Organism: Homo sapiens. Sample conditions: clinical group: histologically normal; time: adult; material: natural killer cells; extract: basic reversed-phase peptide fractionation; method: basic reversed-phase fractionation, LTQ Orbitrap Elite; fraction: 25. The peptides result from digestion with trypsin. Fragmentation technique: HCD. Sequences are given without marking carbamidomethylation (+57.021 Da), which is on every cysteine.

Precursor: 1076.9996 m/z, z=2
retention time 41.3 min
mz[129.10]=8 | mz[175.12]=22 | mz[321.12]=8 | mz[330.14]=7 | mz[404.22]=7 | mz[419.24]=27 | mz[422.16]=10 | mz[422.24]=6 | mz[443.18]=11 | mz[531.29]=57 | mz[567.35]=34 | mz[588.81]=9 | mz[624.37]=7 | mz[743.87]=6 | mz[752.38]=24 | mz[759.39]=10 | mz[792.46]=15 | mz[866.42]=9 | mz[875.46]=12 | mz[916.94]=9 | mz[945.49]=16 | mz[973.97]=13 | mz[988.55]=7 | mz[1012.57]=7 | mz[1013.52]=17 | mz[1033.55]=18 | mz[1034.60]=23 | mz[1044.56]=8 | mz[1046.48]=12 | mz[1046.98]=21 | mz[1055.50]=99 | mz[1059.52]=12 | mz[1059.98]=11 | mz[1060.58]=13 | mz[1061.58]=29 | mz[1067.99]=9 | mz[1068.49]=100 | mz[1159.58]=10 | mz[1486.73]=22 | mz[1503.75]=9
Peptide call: (+43.01)-YNTGGNPTEDVSVNSRPFR
How sure: 90%
Also possible: none close
Chemical formula: C90H137N29O33
Calculated mass: 2151.9934 Da
Mass error: -4.0 ppm
Intensity explained: 57%
Bonds covered: 8 of 18
What each peak is: 175.12: y1, 419.24: y3, 1061.58: y9, 531.29: y9^2, 588.81: y10^2, 1503.75: y13, 752.38: y13^2, 866.42: y16^2, 916.94: y17^2, 973.97: y18^2, 321.12: b2, 422.16: b3, 759.39: y6-NH3, 945.49: y8-NH3, 1044.56: y9-NH3, 1159.58: y10-NH3, 1486.73: y13-NH3, 743.87: y13-NH3^2, 1067.99: prec-H2O^2, 1068.49: prec-NH3^2, 330.14: internal-NTGG, 443.18: internal-PTED